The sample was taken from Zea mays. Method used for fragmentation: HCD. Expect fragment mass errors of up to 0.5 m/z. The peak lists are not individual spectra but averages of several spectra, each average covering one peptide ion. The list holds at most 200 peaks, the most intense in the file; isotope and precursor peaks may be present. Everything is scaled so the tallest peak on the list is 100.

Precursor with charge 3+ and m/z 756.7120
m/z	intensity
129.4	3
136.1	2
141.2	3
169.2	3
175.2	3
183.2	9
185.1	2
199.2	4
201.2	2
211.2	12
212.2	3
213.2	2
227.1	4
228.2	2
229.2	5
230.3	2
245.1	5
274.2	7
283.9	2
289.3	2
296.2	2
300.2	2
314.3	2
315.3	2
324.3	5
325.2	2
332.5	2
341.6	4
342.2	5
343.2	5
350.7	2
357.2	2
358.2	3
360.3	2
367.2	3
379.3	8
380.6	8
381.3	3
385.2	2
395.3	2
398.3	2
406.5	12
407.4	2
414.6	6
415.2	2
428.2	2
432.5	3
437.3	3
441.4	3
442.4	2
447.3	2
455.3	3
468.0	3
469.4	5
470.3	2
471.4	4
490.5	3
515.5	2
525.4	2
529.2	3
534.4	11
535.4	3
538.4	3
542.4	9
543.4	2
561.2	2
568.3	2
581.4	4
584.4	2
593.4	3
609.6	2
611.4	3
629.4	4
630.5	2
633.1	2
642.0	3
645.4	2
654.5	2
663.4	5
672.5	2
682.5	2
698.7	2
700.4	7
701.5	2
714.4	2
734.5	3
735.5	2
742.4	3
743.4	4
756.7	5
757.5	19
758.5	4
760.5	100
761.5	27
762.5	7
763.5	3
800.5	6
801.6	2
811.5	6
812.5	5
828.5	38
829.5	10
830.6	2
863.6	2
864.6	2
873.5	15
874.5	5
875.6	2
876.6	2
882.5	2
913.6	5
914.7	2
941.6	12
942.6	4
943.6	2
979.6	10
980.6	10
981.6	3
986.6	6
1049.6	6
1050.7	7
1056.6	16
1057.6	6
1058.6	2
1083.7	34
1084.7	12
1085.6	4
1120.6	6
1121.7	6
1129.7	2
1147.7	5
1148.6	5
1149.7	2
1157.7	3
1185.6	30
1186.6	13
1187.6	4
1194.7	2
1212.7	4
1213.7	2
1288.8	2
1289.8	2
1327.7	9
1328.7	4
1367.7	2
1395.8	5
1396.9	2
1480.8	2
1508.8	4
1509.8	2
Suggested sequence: RADAGASAGAIDEPLLPESSAGGR, 0.99
Calculated monoisotopic mass: 2267.1142 Da | Share of listed intensity explained: 54% | Residues whose order the peaks leave open: R1-S7, G9-A10, A21-G23
Peak annotations:
- y1, 175.2
- b2-NH3, 211.2
- y4, 360.3
- y8 2+, 380.6
- y5, 447.3
- y6, 534.4
- y6 13C, 535.4
- b6 or y11 2+, 542.4
- b13 2+, 593.4
- b7-H2O, 611.4
- b7, 629.4
- b7 13C, 630.5
- b14 2+, 642.0
- y7-H2O, 645.4
- y7, 663.4
- b8, 700.4
- b8 13C, 701.5
- y8-H2O, 742.4
- y8-NH3, 743.4
- y8, 760.5
- y8 13C, 761.5
- b10, 828.5
- b10 13C, 829.5
- y9, 873.5
- y9 13C, 874.5
- b11, 941.6
- b11 13C, 942.6
- y10, 986.6
- b12 or y23 2+, 1056.6
- y11, 1083.7
- y11 13C, 1084.7
- b13, 1185.6
- b13 13C, 1186.6
- y12, 1212.7
- y12 13C, 1213.7
- y13, 1327.7
- y13 13C, 1328.7
- b15, 1395.8
- b15 13C, 1396.9
- b16, 1508.8
- b16 13C, 1509.8